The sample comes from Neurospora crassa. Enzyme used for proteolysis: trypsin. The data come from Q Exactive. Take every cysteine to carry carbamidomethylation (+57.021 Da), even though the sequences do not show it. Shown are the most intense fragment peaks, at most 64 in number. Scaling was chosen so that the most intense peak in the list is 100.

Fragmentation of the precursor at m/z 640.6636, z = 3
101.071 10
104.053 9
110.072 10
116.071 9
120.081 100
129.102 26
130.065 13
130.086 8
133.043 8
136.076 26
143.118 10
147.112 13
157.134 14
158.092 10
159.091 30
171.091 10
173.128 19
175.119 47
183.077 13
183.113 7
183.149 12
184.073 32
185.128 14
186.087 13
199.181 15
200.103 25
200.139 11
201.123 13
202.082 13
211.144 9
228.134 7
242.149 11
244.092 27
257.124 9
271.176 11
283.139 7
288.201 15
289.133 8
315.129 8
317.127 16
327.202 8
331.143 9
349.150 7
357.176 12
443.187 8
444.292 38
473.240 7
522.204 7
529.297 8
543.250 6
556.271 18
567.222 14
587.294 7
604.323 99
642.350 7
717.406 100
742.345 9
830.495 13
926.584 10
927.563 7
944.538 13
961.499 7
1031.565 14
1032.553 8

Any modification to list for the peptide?
No, nothing to report.

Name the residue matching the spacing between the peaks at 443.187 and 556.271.
The match is leucine or isoleucine (L/I): gap 113.084, residue mass 113.084.

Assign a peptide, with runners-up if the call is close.
AQDQLWFSNILCGVLR
Est. probability: 99%

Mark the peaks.
y1 at 175.119, y2 at 288.201, y4 at 444.292, y5 at 604.323, y6 at 717.406, y7 at 830.495, y8 at 944.538, y9 at 1031.565, b2 at 200.103, b3 at 315.129, b4 at 443.187, b5 at 556.271, b6 at 742.345, y1-NH3 at 158.092, y2-NH3 at 271.176, y5-NH3 at 587.294, b2-NH3 at 183.077, int SN-H2O at 184.073, int NI-CO at 200.139, int SN at 202.082, int NI at 228.134, int QL at 242.149, int QD at 244.092, int CGV at 317.127, int LCG at 331.143, int FSN at 349.150, int DQL at 357.176, imm. Q at 101.071, imm. F at 120.081, imm. C(cam) at 133.043, imm. W at 159.091

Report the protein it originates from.
Trafficking protein particle complex subunit BET3 (NCU05796, V5ILR3), residues 134 to 149.

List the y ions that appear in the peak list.
y1, y2, y4, y5, y6, y7, y8 and y9.